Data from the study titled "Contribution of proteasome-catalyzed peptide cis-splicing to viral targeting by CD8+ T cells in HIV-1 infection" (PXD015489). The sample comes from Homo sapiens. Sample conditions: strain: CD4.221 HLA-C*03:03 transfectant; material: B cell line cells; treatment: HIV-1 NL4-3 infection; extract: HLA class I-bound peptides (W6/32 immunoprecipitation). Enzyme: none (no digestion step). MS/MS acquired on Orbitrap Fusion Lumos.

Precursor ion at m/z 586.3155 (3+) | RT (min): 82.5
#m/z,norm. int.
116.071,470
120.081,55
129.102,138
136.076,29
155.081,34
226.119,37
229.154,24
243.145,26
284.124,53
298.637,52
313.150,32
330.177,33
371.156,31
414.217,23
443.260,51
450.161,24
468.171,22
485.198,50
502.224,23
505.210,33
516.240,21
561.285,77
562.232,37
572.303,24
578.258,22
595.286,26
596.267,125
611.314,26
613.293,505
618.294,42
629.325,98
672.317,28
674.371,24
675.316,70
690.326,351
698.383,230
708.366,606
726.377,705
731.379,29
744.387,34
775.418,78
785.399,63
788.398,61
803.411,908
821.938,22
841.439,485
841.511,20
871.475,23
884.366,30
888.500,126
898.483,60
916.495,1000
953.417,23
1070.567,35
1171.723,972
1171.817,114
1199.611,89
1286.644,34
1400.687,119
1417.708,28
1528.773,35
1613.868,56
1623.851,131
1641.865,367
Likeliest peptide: KGPMFELLPGESNKIP, near certain
Modifications: none; Chemical formula: C80H129N19O23S; Precursor error: +1.0 ppm; Share of listed intensity explained: 68%; Backbone bonds with an ion: 12 of 15; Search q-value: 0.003; Precursor neutral mass: 1755.925 Da; Order taken from the database: K1-M4
Peak annotations:
mz,ion
116.071,y1
229.154,y2
744.387,y7
841.439,y8
414.217,b4
561.285,b5
690.326,b6
803.411,b7
916.495,b8
1070.567,b10
1199.611,b11
1286.644,b12
1400.687,b13
1528.773,b14
1641.865,b15
726.377,y7-H2O
672.317,b6-H2O
785.399,b7-H2O
898.483,b8-H2O
1623.851,b15-H2O
775.418,a7
888.500,a8
1613.868,a15
155.081,internal GP
243.145,internal NK
284.124,internal PGE
330.177,internal SNK
371.156,internal PGES
443.260,internal SNKI
485.198,internal PGESN
505.210,internal PMFE
613.293,internal PGESNK
618.294,internal PMFEL
731.379,internal PMFELL
120.081,imm. F